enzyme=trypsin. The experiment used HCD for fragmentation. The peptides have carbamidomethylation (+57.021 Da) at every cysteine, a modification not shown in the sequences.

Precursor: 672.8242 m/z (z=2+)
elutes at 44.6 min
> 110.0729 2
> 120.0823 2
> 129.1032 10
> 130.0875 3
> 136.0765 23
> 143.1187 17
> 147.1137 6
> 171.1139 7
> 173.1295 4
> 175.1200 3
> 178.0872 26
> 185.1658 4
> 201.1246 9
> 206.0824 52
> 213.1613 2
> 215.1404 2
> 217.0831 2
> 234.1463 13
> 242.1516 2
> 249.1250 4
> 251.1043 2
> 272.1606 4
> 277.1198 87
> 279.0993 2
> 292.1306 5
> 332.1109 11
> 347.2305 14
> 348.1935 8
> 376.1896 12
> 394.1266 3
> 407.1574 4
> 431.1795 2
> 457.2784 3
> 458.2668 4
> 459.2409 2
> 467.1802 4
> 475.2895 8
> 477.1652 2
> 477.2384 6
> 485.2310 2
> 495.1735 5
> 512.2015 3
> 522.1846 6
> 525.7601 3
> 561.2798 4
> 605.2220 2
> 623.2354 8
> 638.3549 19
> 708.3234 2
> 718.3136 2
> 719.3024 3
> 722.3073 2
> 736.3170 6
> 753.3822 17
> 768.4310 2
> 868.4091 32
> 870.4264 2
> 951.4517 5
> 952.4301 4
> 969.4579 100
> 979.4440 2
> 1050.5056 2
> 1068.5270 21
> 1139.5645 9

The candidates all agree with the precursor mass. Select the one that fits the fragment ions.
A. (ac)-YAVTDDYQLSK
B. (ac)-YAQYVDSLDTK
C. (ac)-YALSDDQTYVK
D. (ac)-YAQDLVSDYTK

Selected: A, (ac)-YAVTDDYQLSK. Matched ions (b and y): 15 for A, 5 for B, 9 for C and 5 for D.

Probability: 99%
Annotation: 129.1032 y1-H2O+; 130.0875 y1-NH3+; 136.0765 immonium Y; 143.1187 internal-AV-CO; 147.1137 y1+; 171.1139 internal-AV; 173.1295 internal-VT-CO; 178.0872 a1+; 201.1246 internal-VT; 206.0824 b1+; 217.0831 internal-TD; 234.1463 y2+; 242.1516 internal-QL; 249.1250 a2+; 251.1043 internal-DY-CO; 272.1606 internal-AVT; 277.1198 b2+; 279.0993 internal-DY; 292.1306 internal-YQ; 332.1109 internal-TDD; 347.2305 y3+; 348.1935 a3+; 376.1896 b3+; 394.1266 internal-DDY; 407.1574 internal-DYQ; 431.1795 internal-VTDD; 457.2784 y4-H2O+; 458.2668 y4-NH3+; 475.2895 y4+; 477.2384 b4+; 485.2310 y8++; 495.1735 internal-TDDY; 522.1846 internal-DDYQ; 525.7601 y9-H2O++; 561.2798 y10-H2O++; 638.3549 y5+; 753.3822 y6+; 868.4091 y7+; 951.4517 y8-H2O+; 952.4301 y8-NH3+; 969.4579 y8+; 1068.5270 y9+; 1139.5645 y10+